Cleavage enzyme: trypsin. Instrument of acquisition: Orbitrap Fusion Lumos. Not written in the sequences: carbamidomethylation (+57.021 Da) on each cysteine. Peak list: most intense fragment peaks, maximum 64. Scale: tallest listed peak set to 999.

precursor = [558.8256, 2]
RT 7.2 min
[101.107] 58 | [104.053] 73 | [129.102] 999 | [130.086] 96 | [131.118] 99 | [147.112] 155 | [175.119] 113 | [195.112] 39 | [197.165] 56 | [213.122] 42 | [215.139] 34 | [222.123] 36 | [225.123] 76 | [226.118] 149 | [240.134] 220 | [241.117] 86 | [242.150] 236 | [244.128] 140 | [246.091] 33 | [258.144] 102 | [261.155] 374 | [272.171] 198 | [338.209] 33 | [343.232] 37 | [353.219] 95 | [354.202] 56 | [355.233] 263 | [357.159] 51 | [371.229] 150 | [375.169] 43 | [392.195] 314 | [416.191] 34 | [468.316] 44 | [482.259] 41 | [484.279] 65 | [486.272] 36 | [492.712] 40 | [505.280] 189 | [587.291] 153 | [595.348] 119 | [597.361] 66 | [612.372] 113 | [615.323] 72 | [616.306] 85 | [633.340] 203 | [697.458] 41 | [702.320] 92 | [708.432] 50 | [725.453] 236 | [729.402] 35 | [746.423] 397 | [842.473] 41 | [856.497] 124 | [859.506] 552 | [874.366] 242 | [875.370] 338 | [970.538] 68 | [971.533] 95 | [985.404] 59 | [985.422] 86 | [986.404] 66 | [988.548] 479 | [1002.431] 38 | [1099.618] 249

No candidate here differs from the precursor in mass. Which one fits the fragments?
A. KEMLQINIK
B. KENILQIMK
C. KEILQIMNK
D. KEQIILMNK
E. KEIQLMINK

C, peptide KEILQIMNK.

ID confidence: confident, 99%
Matched peaks: 101.107 [a1]; 104.053 [M immonium]; 129.102 [y1-H2O]; 130.086 [y1-NH3]; 147.112 [y1]; 240.134 [b2-H2O]; 241.117 [b2-NH3]; 242.150 [internal LQ]; 244.128 [y2-NH3]; 246.091 [internal MN]; 258.144 [b2]; 261.155 [y2]; 343.232 [a3]; 353.219 [b3-H2O]; 354.202 [b3-NH3]; 355.233 [internal ILQ]; 371.229 [b3]; 375.169 [y3-NH3]; 392.195 [y3]; 468.316 [internal ILQI]; 484.279 [internal EILQ]; 486.272 [internal LQIM]; 505.280 [y4]; 595.348 [b5-NH3]; 612.372 [b5]; 616.306 [y5-NH3]; 633.340 [y5]; 697.458 [a6]; 708.432 [b6-NH3]; 725.453 [b6]; 729.402 [y6-NH3]; 746.423 [y6]; 842.473 [y7-NH3]; 856.497 [b7]; 859.506 [y7]; 970.538 [b8]; 971.533 [y8-NH3]; 988.548 [y8]